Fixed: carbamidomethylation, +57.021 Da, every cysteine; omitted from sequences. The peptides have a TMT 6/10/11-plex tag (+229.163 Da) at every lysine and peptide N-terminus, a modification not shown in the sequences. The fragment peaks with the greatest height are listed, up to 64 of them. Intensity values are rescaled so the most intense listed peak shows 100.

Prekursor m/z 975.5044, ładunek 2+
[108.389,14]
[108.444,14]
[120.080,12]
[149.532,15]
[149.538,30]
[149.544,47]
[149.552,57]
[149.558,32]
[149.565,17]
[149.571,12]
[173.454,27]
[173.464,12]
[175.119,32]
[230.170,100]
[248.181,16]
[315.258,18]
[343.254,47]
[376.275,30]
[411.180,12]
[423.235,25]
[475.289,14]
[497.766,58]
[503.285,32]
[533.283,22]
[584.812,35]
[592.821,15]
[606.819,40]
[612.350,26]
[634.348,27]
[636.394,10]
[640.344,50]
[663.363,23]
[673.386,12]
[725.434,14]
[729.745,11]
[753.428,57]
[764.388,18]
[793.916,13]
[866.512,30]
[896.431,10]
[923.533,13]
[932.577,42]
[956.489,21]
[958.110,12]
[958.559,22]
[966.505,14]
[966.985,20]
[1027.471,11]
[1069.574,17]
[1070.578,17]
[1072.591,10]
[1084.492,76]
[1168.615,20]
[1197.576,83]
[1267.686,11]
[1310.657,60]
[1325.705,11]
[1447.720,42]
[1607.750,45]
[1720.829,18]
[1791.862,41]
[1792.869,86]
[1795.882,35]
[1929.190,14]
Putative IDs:
  LCHLLGMNVMEFTR, 99%
Chemical formula: C82[13C]4H141N22[15N]O22S3
Calculated mass: 1948.9888 Da
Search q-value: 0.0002
Protein: Myosin-10 (MYH10, P35580)
Order not fixed by the main ion series: M10-E11, F12-T13
Matched peaks: {"y1": 175.119, "y3": 423.235, "y7": 896.431, "y8": 1027.471, "y9": 1084.492, "y10": 1197.576, "y11": 1310.657, "y12": 1447.720, "y13": 1607.750, "b1": 343.254, "b2": 503.285, "b3": 640.344, "b4": 753.428, "b5": 866.512, "b6": 923.533, "b8": 1168.615, "b8^2": 584.812, "b9": 1267.686, "b9^2": 634.348, "b11^2": 764.388, "a1": 315.258, "a2": 475.289, "a3": 612.350, "a4": 725.434, "precursor-18^2": 966.505, "precursor-17^2": 966.985, "CHL internal": 411.180, "F immonium": 120.080, "cleaved tag": 230.170}

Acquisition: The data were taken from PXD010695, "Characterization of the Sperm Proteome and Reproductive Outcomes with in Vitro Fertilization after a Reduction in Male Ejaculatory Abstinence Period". Source organism: Homo sapiens. Digested with trypsin. Spectra were recorded on Orbitrap Fusion using HCD fragmentation.